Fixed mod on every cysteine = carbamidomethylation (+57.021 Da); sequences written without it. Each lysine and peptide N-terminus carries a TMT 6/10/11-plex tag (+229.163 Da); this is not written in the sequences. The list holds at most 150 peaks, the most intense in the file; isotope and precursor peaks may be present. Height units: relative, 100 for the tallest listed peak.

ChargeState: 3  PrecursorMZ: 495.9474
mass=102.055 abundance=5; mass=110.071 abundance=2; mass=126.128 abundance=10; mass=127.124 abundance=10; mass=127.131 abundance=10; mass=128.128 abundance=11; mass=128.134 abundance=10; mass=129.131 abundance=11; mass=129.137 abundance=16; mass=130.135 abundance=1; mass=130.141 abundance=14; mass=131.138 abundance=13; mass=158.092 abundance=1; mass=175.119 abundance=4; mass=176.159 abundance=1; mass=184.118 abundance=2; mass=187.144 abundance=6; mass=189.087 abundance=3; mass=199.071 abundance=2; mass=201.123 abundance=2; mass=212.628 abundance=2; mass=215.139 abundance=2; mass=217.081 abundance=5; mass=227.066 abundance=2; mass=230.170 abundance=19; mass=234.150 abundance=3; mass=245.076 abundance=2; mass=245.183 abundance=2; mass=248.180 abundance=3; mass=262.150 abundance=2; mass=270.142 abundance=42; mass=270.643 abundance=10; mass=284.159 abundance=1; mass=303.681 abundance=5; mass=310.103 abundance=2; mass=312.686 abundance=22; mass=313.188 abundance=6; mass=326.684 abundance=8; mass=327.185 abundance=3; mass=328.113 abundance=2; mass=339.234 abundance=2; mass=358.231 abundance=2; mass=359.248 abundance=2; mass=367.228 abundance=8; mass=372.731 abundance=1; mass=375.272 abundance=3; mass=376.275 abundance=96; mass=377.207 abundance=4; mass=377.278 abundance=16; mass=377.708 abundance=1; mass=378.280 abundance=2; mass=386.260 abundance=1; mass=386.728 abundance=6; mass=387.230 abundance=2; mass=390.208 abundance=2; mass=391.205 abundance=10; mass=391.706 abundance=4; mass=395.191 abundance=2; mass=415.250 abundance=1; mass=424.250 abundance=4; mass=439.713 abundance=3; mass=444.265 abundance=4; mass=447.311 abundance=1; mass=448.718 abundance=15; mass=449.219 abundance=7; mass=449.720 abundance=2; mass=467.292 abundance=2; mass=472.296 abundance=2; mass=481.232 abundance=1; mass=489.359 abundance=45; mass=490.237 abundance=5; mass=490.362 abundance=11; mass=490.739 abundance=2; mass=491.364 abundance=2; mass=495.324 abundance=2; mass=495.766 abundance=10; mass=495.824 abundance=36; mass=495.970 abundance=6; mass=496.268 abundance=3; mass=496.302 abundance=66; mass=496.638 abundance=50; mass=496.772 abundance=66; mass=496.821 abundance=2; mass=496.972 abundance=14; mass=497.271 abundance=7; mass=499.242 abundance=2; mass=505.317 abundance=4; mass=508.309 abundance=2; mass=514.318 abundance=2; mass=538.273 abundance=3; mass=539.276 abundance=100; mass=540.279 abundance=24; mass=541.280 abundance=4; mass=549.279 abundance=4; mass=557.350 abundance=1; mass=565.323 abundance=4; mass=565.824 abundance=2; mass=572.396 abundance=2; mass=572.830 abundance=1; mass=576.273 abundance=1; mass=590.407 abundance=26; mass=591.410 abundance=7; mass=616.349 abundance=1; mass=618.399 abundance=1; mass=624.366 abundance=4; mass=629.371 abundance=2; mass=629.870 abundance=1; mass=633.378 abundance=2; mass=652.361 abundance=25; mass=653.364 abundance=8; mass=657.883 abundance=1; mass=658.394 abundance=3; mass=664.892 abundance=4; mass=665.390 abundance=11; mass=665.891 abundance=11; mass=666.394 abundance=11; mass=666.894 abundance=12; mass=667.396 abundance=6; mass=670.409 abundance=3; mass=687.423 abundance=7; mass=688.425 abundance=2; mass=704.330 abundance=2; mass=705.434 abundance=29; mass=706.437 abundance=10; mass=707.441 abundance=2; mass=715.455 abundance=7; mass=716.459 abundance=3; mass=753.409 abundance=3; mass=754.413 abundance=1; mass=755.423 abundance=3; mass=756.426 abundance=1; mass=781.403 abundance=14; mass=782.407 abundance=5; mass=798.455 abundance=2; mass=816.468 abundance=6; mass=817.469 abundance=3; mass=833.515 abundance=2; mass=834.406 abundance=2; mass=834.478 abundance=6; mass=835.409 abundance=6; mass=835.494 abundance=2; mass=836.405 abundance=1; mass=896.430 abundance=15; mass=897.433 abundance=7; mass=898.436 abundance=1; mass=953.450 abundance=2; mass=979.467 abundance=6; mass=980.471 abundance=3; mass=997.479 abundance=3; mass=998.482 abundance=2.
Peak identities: 376.275 -> y1+ +K | 489.359 -> y2+ +I | 245.183 -> y2++ | 590.407 -> y3+ +T | 705.434 -> y4+ +D | 834.478 -> y5+ +E | 367.228 -> b1+ +H | 184.118 -> b1++ | 424.250 -> b2+ +G | 212.628 -> b2++ | 539.276 -> b3+ +D | 270.142 -> b3++ | 652.361 -> b4+ +I | 326.684 -> b4++ | 781.403 -> b5+ +E | 391.205 -> b5++ | 896.430 -> b6+ +D | 448.718 -> b6++ | 997.479 -> b7+ +T | 499.242 -> b7++ | 359.248 -> y1-NH3+ | 572.396 -> y3-H2O+ | 687.423 -> y4-H2O+ | 816.468 -> y5-H2O+ | 439.713 -> b6-H2O++ | 979.467 -> b7-H2O+ | 490.237 -> b7-H2O++ | 339.234 -> a1+ | 624.366 -> a4+ | 753.409 -> a5+ | 187.144 -> TI-CO internal | 189.087 -> DT-CO internal | 199.071 -> DT-H2O internal | 215.139 -> TI internal | 217.081 -> DT internal | 227.066 -> ED-H2O internal | 245.076 -> ED internal | 102.055 -> imm. E | 110.071 -> imm. H | 230.170 -> cleaved tag | 126.128 -> reporter ion | 127.124 -> reporter ion | 127.131 -> reporter ion | 128.128 -> reporter ion | 128.134 -> reporter ion | 129.131 -> reporter ion | 129.137 -> reporter ion | 130.135 -> reporter ion | 130.141 -> reporter ion | 131.138 -> reporter ion | 270.643 -> b3++ isotope | 327.185 -> b4++ isotope | 377.278 -> y1+ isotope | 378.280 -> y1+ 2nd isotope | 391.706 -> b5++ isotope | 449.219 -> b6++ isotope | 449.720 -> b6++ 2nd isotope | 490.362 -> y2+ isotope | 490.739 -> b7-H2O++ isotope | 491.364 -> y2+ 2nd isotope | 540.279 -> b3+ isotope | 541.280 -> b3+ 2nd isotope | 591.410 -> y3+ isotope | 653.364 -> b4+ isotope | 688.425 -> y4-H2O+ isotope | 706.437 -> y4+ isotope | 707.441 -> y4+ 2nd isotope | 754.413 -> a5+ isotope | 782.407 -> b5+ isotope | 817.469 -> y5-H2O+ isotope | 897.433 -> b6+ isotope | 898.436 -> b6+ 2nd isotope | 980.471 -> b7-H2O+ isotope | 998.482 -> b7+ isotope
Peptide: HGDIEDTIK
Conf.: firm
Molecular formula: C59[13C]8H110N14[15N]2O21
Monoisotopic mass: 1484.8241 Da
Mass error: -2.5 ppm
Share of listed intensity explained: 62%
Bonds covered: 8 of 8
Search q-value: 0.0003
Protein: Heterokaryon incompatibility protein HET-C-like protein (CTHT_0006940, G0RYJ7)
Location: 47-55
Taxon: Chaetomium thermophilum

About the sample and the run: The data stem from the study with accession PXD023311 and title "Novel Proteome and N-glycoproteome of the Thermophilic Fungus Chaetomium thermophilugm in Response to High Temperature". Organism(s): Thermochaetoides thermophila. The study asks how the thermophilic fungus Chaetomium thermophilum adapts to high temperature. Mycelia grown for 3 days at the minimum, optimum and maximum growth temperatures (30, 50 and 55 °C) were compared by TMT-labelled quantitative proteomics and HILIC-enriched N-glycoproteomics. Sample conditions: strain: CGMCC 3.17990; material: mycelium; medium: CCM medium; time: 3 days growth; temperature: 30, 50 and 55 °C mixed in one TMT set; fraction: 4. The proteins had been digested by trypsin. Fragmentation: HCD; instrument: Q Exactive Plus.